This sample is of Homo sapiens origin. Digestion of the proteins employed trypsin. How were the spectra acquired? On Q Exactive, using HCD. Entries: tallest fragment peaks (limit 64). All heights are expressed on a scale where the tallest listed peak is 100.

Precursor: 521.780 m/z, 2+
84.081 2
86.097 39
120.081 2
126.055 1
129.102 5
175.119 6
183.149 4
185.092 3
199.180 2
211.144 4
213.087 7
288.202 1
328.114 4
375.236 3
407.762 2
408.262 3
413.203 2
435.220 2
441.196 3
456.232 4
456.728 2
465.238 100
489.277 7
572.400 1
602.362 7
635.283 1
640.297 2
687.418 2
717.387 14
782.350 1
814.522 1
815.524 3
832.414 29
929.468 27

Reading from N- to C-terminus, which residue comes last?
Arginine (R)

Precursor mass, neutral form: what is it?
1041.545 Da, obtained as 2 × (m/z − 1.00728).

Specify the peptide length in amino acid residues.
Residues: 9.

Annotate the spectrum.
175.119 [y1 +R], 288.202 [y2 +I], 375.236 [y3 +S], 489.277 [y4 +N], 602.362 [y5 +L], 717.387 [y6 +D], 832.414 [y7 +D], 929.468 [y8 +P], 465.238 [y8++], 211.144 [b2 +IP], 441.196 [b4 +DD], 456.232 [y8-H2O++], 456.728 [y8-NH3++], 183.149 [a2], 413.203 [a4], 185.092 [internal PD-CO], 213.087 [internal PD], 328.114 [internal PDD], 86.097 [immonium L/I]

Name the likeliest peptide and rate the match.
IPDDLNSIR
Match probability: 99%

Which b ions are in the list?
b2 and b4.

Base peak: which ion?
That peak, m/z 465.238, is y8++: the last 8 residues (PDDLNSIR), charge 2+.